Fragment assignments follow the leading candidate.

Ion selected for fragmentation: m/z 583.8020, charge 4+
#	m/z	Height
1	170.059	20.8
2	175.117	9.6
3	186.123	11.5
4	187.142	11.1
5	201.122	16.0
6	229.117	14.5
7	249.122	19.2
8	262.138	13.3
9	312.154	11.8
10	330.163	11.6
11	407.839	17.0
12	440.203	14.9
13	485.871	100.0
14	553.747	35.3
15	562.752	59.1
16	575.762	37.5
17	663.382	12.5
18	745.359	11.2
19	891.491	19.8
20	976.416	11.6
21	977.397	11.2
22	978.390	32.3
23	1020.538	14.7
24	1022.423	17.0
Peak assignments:
m/z 175.117: y1 +R
m/z 663.382: y5
m/z 1020.538: y8 +GYH
m/z 229.117: b2 +ID
m/z 330.163: b3 +T
m/z 312.154: b3-H2O
m/z 201.122: a2
Proposed peptide: IDTILSGKPEEEGYHLFLDR
P(correct): 90%
Alternatives: none in contention
Calculated mass: 2331.1747 Da
Precursor mass error: +1.8 ppm
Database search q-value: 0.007
Protein: Factor arrest protein 8 (FAR8, Q05040)
Protein positions: 389-408
Organism: Saccharomyces cerevisiae
Neutral mass: 2331.179 Da

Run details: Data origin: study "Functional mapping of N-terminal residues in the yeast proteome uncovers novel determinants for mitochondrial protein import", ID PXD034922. The analysed material came from Saccharomyces cerevisiae. Sample details: strain: BY4741; material: cells; genotype: MAK3-protein A tagged; treatment: bait Mak3p (NatC); extract: IgG affinity purification of translating ribosomes (sel-TRAP). The proteins underwent trypsin digestion. Data were collected with HCD fragmentation on Q Exactive.